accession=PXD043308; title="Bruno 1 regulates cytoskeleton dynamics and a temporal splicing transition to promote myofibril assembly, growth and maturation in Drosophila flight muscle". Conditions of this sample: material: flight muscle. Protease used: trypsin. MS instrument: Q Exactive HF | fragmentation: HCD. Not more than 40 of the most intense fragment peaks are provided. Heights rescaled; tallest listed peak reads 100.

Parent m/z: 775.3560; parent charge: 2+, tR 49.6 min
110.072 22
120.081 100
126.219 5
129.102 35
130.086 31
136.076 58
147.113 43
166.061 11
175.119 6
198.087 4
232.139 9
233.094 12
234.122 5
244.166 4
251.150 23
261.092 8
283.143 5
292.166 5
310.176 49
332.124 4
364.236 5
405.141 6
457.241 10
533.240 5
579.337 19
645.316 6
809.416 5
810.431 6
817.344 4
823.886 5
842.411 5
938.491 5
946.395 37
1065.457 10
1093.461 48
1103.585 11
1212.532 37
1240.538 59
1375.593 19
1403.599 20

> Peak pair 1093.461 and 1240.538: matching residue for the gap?
Subtraction gives 147.077, which matches the residue mass of phenylalanine (F) (147.068).

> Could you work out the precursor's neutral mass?
The expression (m/z − 1.00728) × 2 evaluates to 1548.697 Da.

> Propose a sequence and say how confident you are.
MEAAREEEFFYK
Probability correct: 99%
Could also be: none

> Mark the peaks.
* 120.081 = imm F
* 129.102 = y1-H2O
* 130.086 = y1-NH3
* 136.076 = imm Y
* 147.113 = y1
* 233.094 = a2
* 261.092 = b2
* 292.166 = y2-H2O
* 310.176 = y2
* 332.124 = b3
* 457.241 = y3
* 645.316 = y10 2+
* 817.344 = b7
* 946.395 = b8
* 1093.461 = b9
* 1212.532 = a10
* 1240.538 = b10
* 1375.593 = a11
* 1403.599 = b11

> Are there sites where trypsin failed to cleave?
missed=1; after R5.

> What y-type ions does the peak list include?
y1, y2, y3 and y10.

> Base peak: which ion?
For m/z 120.081, the assignment is imm F: the immonium ion of phenylalanine.